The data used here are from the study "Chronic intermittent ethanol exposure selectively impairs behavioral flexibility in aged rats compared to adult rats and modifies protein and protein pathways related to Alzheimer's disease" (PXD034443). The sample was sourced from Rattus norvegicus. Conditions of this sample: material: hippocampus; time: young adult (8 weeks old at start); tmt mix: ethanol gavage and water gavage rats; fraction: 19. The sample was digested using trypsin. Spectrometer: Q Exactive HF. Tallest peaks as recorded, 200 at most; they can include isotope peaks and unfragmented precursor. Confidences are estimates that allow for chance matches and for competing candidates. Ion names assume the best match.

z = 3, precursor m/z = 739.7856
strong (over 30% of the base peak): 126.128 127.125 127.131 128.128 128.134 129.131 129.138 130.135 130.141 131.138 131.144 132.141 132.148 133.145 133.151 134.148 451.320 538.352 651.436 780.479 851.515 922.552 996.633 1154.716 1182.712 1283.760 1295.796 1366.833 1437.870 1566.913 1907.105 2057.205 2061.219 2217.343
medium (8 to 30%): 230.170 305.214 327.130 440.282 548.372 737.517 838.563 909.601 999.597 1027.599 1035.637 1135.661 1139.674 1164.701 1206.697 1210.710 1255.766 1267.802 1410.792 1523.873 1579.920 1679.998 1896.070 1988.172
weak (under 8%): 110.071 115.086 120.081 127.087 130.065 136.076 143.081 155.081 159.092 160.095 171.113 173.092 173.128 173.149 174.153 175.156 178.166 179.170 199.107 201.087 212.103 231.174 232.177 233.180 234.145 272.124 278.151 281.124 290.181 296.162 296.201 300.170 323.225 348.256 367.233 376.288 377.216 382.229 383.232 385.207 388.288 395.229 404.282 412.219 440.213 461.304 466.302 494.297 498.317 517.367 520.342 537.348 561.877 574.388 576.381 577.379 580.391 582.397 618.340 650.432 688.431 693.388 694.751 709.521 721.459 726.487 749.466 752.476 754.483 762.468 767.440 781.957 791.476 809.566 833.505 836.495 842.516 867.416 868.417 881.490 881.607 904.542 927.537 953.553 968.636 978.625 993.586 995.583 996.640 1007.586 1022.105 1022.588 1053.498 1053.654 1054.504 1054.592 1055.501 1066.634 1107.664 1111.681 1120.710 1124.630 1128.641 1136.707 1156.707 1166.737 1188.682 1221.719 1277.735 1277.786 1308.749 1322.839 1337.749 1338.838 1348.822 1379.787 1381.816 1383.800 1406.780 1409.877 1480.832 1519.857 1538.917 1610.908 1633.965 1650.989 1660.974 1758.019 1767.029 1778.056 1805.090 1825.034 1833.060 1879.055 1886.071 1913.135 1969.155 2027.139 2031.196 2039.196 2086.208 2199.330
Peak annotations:
451.320 → y1 +K(tmtpro)
538.352 → y2 +S
651.436 → y3 +L
780.479 → y4 +E
851.515 → y5 +A
922.552 → y6 +A
1035.637 → y7 +L
1221.719 → y8 +W
1308.749 → y9 +S
1379.787 → y10 +A
1480.832 → y11 +T
737.517 → b1 +(tmtpro)-K(tmtpro)
838.563 → b2 +T
909.601 → b3 +A
996.633 → b4 +S
1182.712 → b5 +W
1295.796 → b6 +L
1366.833 → b7 +A
1437.870 → b8 +A
1566.913 → b9 +E
1679.998 → b10 +L
1767.029 → b11 +S
520.342 → y2-H2O
762.468 → y4-H2O
382.229 → y4-NH3 2+
833.505 → y5-H2O
904.542 → y6-H2O
978.625 → b4-H2O
1164.701 → b5-H2O
1277.786 → b6-H2O
1348.822 → b7-H2O
709.521 → a1
881.607 → a3
968.636 → a4
1154.716 → a5
1267.802 → a6
1338.838 → a7
1409.877 → a8
1538.917 → a9
2217.343 → prec
115.086 → int. AA-CO
143.081 → int. AA
155.081 → int. TA-H2O
173.092 → int. TA
201.087 → int. AE
272.124 → int. AAE
300.170 → int. WL
385.207 → int. LAAE
159.092 → imm W
305.214 → whole tag
126.128 → reporter ion
127.125 → reporter ion
127.131 → reporter ion
128.128 → reporter ion
128.134 → reporter ion
129.131 → reporter ion
129.138 → reporter ion
130.135 → reporter ion
130.141 → reporter ion
131.138 → reporter ion
131.144 → reporter ion
132.141 → reporter ion
132.148 → reporter ion
133.145 → reporter ion
133.151 → reporter ion
134.148 → reporter ion
160.095 → imm W isotope
Hits:
  (tmtpro)-K(tmtpro)TASWLAAELSK(tmtpro) (confidence 0.99)
Chemical formula: C83[13C]21H172N18[15N]6O27; Calculated mass: 2216.3350 Da; Matched intensity: 74%; Backbone bonds with an ion: 11 of 11; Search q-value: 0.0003; Residues whose order the peaks leave open: none